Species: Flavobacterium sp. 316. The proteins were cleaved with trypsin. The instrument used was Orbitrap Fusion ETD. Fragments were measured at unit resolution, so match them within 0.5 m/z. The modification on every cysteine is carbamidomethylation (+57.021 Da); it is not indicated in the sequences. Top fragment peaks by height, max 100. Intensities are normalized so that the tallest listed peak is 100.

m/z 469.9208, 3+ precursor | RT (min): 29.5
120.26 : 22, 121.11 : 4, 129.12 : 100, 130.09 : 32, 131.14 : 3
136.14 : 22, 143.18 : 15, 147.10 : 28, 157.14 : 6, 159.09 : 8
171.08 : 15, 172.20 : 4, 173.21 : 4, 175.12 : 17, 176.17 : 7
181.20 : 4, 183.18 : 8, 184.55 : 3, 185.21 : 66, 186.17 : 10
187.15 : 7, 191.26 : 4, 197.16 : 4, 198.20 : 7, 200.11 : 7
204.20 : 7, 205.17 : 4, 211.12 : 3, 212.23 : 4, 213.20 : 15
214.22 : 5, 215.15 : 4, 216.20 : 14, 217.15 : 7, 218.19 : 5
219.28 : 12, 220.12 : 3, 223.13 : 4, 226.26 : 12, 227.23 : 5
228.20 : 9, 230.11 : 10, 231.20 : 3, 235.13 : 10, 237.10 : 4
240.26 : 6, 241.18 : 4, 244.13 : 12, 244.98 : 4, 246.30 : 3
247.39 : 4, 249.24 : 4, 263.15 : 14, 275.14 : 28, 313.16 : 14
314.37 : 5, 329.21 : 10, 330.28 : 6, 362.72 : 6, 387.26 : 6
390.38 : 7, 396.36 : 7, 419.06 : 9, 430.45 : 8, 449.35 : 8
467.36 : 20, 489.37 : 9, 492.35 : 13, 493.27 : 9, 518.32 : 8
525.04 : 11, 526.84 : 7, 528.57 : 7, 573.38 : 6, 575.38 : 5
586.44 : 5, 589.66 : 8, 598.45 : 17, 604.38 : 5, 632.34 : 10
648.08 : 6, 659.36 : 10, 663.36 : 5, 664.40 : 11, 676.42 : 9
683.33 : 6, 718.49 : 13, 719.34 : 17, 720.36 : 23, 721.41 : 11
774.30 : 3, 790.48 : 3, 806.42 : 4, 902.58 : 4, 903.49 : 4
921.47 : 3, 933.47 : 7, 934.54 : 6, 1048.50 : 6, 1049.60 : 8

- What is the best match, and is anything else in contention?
  IVFDSKNDVDKK, 99%

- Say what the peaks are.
  * 120.26 = F immonium
* 129.12 = y1-H2O
* 147.10 = y1
* 185.21 = a2
* 213.20 = b2
* 275.14 = y2
* 390.38 = y3
* 467.36 = y8++
* 489.37 = y4
* 525.04 = y9++
* 598.45 = y10++
* 604.38 = y5
* 718.49 = y6
* 933.47 = y8
* 1048.50 = y9

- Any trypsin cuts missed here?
  Cleavage did not occur after K6 and K11; the total is 2.

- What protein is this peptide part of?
  Choice-of-anchor I domain-containing protein (BB050_04236, A0AAC9D669, Flavobacterium anhuiense), residues 393 to 404; number of other genes with the same peptide: 1.

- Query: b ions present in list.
  b2.